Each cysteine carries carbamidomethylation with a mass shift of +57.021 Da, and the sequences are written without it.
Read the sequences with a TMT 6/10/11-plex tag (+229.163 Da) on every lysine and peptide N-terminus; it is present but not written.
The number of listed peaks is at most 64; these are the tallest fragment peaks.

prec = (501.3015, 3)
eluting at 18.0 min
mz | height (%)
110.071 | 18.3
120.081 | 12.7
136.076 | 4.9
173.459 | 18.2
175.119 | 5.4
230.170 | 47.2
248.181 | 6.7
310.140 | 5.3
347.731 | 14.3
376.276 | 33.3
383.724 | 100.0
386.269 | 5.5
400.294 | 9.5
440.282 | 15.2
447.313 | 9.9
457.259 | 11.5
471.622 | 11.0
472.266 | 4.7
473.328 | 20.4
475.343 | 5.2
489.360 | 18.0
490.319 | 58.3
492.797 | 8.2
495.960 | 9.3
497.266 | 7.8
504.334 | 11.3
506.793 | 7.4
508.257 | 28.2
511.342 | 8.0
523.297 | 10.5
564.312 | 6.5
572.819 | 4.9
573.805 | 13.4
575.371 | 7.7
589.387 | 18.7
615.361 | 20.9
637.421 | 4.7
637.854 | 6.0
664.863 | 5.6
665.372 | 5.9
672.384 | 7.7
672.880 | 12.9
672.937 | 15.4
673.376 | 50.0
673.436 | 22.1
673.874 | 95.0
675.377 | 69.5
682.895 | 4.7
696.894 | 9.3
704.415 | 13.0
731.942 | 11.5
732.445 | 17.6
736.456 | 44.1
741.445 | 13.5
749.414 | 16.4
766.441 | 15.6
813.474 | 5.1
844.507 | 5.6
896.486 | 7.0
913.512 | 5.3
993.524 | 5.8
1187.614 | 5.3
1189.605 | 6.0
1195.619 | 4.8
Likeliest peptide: RAPPDFVNK (very strong, 99%)
PTMs: only the fixed ones
Chemical formula: C63[13C]8H114N16[15N]2O17
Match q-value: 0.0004
From protein: Testis-specific serine/threonine-protein kinase 6 (TSSK6, Q9BXA6)
Location: 47-55
Species: Homo sapiens
Matched peaks:
383.724: b5²⁺
490.319: y2
230.170: tag ion
736.456: y4
376.276: y1
589.387: y3
749.414: b5-NH3
766.441: b5
440.282: b2-NH3
120.081: imm. F
457.259: b6²⁺
523.297: y7²⁺
506.793: b7²⁺
896.486: b6-NH3
386.269: b1
913.512: b6
310.140: PPD internal

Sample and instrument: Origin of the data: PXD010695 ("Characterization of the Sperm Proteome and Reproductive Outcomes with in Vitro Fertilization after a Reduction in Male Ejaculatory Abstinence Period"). The sample was obtained from Homo sapiens. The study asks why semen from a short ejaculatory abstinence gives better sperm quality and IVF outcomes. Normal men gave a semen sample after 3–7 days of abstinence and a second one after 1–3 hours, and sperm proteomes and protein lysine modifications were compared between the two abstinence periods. Protein digestion was performed with trypsin. Measured on Orbitrap Fusion (HCD).